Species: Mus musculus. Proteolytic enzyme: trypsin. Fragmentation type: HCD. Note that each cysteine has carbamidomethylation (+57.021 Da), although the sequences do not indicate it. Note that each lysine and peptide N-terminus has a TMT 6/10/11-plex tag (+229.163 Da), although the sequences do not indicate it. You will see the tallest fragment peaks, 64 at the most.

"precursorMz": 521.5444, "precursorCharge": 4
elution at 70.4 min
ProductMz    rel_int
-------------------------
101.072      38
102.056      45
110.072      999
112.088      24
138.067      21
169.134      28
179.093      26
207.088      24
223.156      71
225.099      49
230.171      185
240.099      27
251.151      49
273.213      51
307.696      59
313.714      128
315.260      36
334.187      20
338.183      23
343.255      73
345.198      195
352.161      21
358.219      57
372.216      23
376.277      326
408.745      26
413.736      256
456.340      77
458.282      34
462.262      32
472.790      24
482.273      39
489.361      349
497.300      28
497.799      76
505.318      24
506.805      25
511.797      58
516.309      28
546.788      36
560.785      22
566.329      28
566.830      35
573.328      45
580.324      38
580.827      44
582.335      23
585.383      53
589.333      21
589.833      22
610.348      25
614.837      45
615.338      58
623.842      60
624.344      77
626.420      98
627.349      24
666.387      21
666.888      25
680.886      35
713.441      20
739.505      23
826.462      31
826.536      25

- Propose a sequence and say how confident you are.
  {"DIRET[+79.9663]PVHSLHLK": 0.99}

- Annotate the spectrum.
  102.056 immonium E, 110.072 immonium H, 112.088 immonium R-NH3, 207.088 internal-HS-H2O, 223.156 internal-LH-CO, 225.099 internal-HS, 230.171 intact tag, 251.151 internal-LH, 307.696 b3++, 313.714 y3++, 334.187 internal-PVH, 338.183 internal-HSL, 345.198 b1+, 372.216 b4++, 376.277 y1+, 413.736 b5-H3PO4++, 458.282 b2+, 462.262 b6-H3PO4++, 489.361 y2+, 511.797 b7-H3PO4++, 560.785 b7++, 580.324 y12+++, 623.842 b9-H3PO4++, 624.344 b9-H3PO4++ 13C, 626.420 y3+, 739.505 y4+, 826.462 b5-H3PO4+, 826.536 y5+